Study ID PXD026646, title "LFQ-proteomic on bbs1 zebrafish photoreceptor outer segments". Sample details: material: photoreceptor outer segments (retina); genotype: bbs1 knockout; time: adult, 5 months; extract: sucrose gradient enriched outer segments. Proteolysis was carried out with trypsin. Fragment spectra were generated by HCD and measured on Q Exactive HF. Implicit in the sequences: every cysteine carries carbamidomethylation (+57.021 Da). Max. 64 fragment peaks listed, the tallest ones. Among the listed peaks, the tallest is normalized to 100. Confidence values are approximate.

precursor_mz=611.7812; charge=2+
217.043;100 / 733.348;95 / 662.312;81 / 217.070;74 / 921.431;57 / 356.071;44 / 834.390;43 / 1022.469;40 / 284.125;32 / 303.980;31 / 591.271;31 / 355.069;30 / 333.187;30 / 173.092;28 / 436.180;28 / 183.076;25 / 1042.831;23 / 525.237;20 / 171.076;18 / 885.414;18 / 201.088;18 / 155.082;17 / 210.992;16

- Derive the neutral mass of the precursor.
  1221.548 Da, found by subtracting 1.00728 from the m/z and multiplying the difference by 2.

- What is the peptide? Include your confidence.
  EATSTAAEEASR - 99%

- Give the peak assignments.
  y3 +ASR at 333.19; y5 +EE at 591.27; y6 +A at 662.31; y7 +A at 733.35; y8 +T at 834.39; y9 +S at 921.43; y10 +T at 1022.47; b2 +EA at 201.09; b2-H2O at 183.08; b3-H2O at 284.13; a2 at 173.09

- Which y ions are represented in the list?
  y3, y5, y6, y7, y8, y9 and y10.